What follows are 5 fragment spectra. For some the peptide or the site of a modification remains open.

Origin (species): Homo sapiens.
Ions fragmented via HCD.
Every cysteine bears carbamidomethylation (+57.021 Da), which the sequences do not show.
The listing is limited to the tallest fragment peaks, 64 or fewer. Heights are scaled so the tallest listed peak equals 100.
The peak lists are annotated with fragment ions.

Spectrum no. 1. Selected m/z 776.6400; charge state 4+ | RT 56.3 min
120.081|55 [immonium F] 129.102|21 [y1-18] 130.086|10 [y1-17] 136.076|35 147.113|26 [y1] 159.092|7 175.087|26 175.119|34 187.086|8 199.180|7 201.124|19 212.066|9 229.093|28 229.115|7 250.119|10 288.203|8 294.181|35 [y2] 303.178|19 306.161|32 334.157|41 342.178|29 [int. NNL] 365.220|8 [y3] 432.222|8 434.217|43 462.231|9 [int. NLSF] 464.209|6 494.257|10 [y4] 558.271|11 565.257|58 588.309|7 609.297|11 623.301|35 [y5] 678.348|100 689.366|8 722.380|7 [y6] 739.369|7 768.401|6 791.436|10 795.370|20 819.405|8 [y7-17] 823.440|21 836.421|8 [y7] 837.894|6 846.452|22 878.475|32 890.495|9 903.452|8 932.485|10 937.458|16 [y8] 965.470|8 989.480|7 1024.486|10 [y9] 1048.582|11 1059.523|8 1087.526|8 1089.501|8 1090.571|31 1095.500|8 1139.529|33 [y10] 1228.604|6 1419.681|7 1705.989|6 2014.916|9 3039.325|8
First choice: ARAFAEKNNLSFIETSALDSTNVEEAFK as its M+1 isotope, probability 85%

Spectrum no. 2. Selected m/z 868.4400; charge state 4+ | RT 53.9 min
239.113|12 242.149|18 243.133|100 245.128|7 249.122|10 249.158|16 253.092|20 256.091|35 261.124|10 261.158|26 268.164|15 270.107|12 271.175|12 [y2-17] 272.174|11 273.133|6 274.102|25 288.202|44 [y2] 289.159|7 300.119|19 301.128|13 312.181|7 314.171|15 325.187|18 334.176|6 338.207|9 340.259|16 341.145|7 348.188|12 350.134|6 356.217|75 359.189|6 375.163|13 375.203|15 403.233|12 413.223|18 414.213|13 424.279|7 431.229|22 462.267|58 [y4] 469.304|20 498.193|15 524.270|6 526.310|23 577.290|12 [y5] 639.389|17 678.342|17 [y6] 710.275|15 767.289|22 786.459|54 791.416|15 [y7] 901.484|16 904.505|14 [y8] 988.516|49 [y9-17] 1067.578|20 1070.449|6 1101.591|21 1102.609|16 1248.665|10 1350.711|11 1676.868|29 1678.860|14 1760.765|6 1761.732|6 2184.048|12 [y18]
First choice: AWLFNLRASDIPYNPFFYSYTLLTDSSIR, probability 90%

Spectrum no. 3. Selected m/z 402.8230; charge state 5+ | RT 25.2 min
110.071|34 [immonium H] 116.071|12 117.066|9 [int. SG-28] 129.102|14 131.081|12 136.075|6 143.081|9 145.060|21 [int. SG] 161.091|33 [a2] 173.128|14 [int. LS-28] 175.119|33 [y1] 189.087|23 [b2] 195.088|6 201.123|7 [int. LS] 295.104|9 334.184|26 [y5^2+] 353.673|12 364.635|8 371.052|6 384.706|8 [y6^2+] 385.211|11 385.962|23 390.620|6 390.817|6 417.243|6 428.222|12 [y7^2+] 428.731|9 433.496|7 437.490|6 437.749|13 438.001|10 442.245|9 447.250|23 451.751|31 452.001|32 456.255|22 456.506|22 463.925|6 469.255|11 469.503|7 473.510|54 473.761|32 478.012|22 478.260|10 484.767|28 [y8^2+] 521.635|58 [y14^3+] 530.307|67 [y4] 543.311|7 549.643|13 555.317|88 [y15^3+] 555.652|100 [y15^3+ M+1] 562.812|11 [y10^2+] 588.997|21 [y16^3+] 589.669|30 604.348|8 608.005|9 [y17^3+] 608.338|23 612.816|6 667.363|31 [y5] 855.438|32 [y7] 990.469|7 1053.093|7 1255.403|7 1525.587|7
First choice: TSGTTGRPKGVLSTHQNIR, probability 99%

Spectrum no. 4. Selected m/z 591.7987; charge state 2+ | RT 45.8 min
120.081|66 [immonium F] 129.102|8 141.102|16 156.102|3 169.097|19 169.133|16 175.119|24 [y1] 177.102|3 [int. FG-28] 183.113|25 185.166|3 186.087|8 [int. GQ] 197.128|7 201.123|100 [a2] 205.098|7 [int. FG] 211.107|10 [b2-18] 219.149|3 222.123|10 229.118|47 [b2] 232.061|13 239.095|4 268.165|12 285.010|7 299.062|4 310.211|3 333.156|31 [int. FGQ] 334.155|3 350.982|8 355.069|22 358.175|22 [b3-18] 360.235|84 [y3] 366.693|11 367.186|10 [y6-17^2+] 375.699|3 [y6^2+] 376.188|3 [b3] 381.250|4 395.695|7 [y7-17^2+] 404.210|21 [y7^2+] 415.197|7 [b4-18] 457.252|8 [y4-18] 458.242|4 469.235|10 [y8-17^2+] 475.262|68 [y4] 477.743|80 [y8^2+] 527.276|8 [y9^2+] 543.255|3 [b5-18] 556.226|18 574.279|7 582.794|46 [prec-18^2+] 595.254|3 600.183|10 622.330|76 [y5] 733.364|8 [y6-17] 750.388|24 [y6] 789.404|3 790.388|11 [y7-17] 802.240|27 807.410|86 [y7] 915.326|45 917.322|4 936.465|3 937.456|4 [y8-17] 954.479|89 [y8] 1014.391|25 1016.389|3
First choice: EVFGQFN[Deamidated]GKR, probability 99%

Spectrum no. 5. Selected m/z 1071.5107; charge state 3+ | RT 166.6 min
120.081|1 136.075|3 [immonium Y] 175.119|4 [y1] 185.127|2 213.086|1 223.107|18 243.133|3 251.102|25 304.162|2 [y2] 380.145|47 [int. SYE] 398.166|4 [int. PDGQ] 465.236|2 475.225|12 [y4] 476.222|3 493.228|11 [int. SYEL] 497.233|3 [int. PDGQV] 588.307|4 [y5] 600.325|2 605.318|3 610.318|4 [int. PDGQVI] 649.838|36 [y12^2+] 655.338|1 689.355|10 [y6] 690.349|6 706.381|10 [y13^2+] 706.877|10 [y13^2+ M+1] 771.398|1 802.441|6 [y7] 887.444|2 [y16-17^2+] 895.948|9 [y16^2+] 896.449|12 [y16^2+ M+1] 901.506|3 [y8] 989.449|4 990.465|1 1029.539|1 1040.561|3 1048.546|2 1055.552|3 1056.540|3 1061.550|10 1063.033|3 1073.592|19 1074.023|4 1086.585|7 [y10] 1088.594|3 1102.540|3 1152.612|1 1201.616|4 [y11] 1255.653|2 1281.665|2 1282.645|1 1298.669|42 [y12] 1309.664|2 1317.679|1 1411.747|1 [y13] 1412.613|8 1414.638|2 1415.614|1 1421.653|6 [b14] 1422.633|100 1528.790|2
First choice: QEMATAASSSSLEKSYELPDGQVITIGNER as its M+1 isotope, probability 60% or Q[Deamidated]EMATAASSSSLEKSYELPDGQVITIGNER, probability 30%
The 1 Da shift has two readings: isotope or deamidation.